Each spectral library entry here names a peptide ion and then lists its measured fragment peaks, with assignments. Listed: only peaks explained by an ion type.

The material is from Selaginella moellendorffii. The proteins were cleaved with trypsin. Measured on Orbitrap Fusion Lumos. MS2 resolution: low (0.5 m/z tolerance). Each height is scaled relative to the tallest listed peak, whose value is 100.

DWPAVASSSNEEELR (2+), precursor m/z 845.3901
569.5 8 b5
640.6 9 b6
695.2 100 y13^2
789.5 9 y6
876.5 13 y7
963.6 15 y8
964.6 8 y8 iso1
997.6 7 b10-H2O
1015.8 7 b10
1050.7 19 y9
1051.7 13 y9 iso1
1104.7 6 y10-NH3
1121.8 30 y10
1122.7 19 y10 iso1
1144.7 9 b11
Match confidence: 0.99

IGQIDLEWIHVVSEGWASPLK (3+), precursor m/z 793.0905
299.3 6 b3
527.5 6 b5
653.2 13 b11^2
655.8 14 y12^2
701.7 6 y6
712.2 7 y13^2
736.7 12 y19^3
758.6 13 y7
759.7 6 y7 iso1
769.4 11 b7
869.9 30 y15^2
887.7 5 y8
926.4 39 y16^2
967.9 15 b17^2
974.8 34 y9
975.8 11 y9 iso1
983.7 64 y17^2
1040.5 100 y18^2
1073.8 19 y10
1074.8 7 y10 iso1
1104.5 11 y19^2
1133.1 60 y20^2
1172.9 6 y11
1310.0 5 y12
Match confidence: 0.99

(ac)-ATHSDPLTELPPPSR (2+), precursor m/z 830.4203
456.4 8 y4
553.5 65 y5
666.6 20 y6
714.6 8 y13-H2O^2
764.7 8 b7
795.6 11 y7
821.4 55 prec-H2O^2
976.7 15 b9-H2O
977.6 8 b9-H2O iso1
991.9 8 y9-H2O
1106.9 79 y10
1107.8 100 b10
1108.7 21 b10 iso1
1204.9 9 b11 or y11-NH3
1221.9 17 y11
1308.9 16 y12
Match confidence: 0.99

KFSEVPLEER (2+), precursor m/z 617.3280
276.3 6 b2
304.3 17 y2
474.4 7 b4-H2O
475.5 13 b4-NH3
476.5 4 b4-NH3 iso1
492.5 4 b4
546.4 4 y4
591.5 33 b5
592.5 7 b5 iso1
608.8 87 prec-H2O^2
643.5 100 y5
644.5 24 y5 iso1
742.6 32 y6
743.7 9 y6 iso1
871.6 19 y7
872.7 7 y7 iso1
930.7 24 b8
931.7 13 b8 iso1
958.7 87 y8
959.7 32 y8 iso1
1059.8 7 b9
1087.8 3 y9-H2O
1105.8 86 y9
1106.8 43 y9 iso1
Match confidence: 0.99